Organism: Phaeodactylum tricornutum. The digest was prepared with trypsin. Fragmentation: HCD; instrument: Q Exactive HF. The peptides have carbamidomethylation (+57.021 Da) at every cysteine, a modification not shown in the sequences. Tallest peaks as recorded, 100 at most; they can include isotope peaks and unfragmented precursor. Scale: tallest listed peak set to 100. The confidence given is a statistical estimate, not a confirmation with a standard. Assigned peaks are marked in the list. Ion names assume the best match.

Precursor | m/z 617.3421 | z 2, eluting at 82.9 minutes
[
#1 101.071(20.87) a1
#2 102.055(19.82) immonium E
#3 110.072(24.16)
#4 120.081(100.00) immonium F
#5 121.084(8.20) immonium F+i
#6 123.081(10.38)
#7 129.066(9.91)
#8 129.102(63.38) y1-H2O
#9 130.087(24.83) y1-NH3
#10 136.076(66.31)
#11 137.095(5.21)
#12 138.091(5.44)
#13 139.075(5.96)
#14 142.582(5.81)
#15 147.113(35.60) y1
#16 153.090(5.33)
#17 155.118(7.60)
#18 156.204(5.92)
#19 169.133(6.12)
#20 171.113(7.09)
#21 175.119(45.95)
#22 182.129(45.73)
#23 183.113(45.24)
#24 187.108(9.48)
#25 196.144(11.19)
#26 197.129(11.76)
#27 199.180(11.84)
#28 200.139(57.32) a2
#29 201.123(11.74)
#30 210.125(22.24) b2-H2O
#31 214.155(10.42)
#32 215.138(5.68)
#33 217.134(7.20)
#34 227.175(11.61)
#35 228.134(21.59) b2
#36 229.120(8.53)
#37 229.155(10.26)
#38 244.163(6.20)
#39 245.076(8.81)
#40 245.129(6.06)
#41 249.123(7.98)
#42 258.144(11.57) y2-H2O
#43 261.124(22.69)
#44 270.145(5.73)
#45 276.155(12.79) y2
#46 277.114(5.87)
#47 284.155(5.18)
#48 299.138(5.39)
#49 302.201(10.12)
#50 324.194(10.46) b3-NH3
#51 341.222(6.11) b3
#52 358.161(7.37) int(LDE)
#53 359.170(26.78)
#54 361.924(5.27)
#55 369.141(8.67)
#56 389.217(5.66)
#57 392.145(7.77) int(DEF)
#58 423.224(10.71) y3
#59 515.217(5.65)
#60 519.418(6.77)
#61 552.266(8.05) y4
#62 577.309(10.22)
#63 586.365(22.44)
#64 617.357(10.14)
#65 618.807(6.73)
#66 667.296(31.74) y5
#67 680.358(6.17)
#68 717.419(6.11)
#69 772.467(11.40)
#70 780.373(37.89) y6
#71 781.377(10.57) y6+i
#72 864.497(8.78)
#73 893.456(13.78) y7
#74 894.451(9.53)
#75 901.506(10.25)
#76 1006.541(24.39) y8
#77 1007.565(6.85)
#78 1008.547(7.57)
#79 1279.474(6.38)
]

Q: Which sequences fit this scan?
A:
1. QVLLLDEFEK (0.99)

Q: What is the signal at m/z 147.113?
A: The peak at m/z 147.113 is y1: the last residue (K), charge 1+.

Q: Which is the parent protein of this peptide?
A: Uncharacterized protein (PHATRDRAFT_26173, B7FUC8), residues 527 to 536.

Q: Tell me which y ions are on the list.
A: y1, y2, y3, y4, y5, y6, y7 and y8.

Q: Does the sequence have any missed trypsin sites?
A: Missed sites: 0.